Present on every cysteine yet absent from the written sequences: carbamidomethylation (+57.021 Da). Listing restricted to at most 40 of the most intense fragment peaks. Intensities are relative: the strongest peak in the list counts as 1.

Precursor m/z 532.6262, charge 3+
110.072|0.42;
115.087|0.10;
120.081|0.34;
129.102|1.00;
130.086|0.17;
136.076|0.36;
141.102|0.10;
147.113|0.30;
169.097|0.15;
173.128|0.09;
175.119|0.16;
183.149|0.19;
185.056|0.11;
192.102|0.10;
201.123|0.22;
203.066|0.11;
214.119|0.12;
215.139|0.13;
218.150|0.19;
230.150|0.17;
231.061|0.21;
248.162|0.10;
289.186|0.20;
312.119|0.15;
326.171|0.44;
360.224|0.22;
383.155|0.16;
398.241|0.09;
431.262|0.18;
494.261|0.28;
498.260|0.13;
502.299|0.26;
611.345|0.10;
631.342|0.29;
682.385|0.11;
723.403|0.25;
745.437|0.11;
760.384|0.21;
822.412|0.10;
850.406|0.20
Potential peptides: {"TKPAPIDLEEAAAAAK": "99%"}
Modified residues: none
Molecular formula: C70H118N18O24
Calculated mass: 1594.8566 Da
Precursor error: +0.1 ppm
Matched intensity: 55%
Bond coverage: 11 of 15
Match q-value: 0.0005
Precursor neutral mass: 1594.857 Da
Order not fixed by the main ion series: T1-K2, P3-A4, P5-D7
Peak identities:
- y1, 147.113
- y2, 218.150
- y3, 289.186
- y4, 360.224
- y5, 431.262
- y6, 502.299
- y7, 631.342
- y8, 760.384
- b2, 230.150
- b4, 398.241
- b7, 723.403
- y1-H2O, 129.102
- y1-NH3, 130.086
- y2-NH3, 201.123
- internal-AAA, 214.119
- internal-PID, 326.171
- internal-PAPID, 494.261

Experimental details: Species in the dataset: Spodoptera frugiperda and Trichoplusia ni. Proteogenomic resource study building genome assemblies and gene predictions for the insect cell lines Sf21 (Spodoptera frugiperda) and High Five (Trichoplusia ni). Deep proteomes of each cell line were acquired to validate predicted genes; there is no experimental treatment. Recorded for this sample: strain: Sf21; material: cells; extract: tryptic peptides, high pH reversed-phase prefractionated; method: MaxQuant Andromeda peak list, HCD FTMS. Protein cleavage by trypsin. Charge deconvolution was applied to those fragments whose charge was readable.